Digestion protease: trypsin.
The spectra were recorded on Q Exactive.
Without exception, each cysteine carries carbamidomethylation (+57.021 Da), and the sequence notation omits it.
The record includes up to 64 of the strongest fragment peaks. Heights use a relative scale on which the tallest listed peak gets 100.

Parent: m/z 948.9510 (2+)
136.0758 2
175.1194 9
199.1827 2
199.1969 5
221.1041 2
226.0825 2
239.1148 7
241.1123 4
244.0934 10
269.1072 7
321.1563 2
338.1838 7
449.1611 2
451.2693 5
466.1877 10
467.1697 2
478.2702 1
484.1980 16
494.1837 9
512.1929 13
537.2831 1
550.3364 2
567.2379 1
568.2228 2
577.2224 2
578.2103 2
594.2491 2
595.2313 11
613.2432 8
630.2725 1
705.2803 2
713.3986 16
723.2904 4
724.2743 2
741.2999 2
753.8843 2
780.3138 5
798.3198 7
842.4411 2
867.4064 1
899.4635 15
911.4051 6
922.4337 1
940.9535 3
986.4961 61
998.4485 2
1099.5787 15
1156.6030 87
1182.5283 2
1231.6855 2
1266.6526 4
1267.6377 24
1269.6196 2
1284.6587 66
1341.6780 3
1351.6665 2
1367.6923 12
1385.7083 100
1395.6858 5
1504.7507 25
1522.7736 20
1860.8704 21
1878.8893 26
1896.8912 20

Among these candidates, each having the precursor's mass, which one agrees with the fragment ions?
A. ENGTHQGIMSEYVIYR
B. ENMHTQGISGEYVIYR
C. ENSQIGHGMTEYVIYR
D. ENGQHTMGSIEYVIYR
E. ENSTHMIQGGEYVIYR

B, namely ENMHTQGISGEYVIYR.

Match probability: 0.99
Peak identities:
m/z 1385.7083: y12+
m/z 1156.6030: y10+
m/z 1284.6587: y11+
m/z 986.4961: y8+
m/z 1504.7507: y13-H2O+
m/z 1267.6377: y11-NH3+
m/z 1522.7736: y13+
m/z 1896.8912: precursor+
m/z 484.1980: a4+
m/z 713.3986: y5+
m/z 1099.5787: y9+
m/z 899.4635: y7+
m/z 512.1929: b4+
m/z 1367.6923: y12-H2O+
m/z 595.2313: b5-H2O+
m/z 244.0934: b2+
m/z 175.1194: y1+
m/z 494.1837: b4-H2O+
m/z 613.2432: b5+
m/z 798.3198: b7+
m/z 338.1838: y2+
m/z 269.1072: int. MH
m/z 239.1148: int. HT
m/z 911.4051: b8+
m/z 780.3138: b7-H2O+
m/z 451.2693: y3+
m/z 723.2904: b6-H2O+
m/z 241.1123: int. MH-CO
m/z 1266.6526: y11-H2O+
m/z 741.2999: b6+
m/z 321.1563: y2-NH3+
m/z 842.4411: y6+
m/z 226.0825: b2-H2O+
m/z 221.1041: int. HT-H2O
m/z 724.2743: b6-NH3+
m/z 550.3364: y4+
m/z 136.0758: immonium Y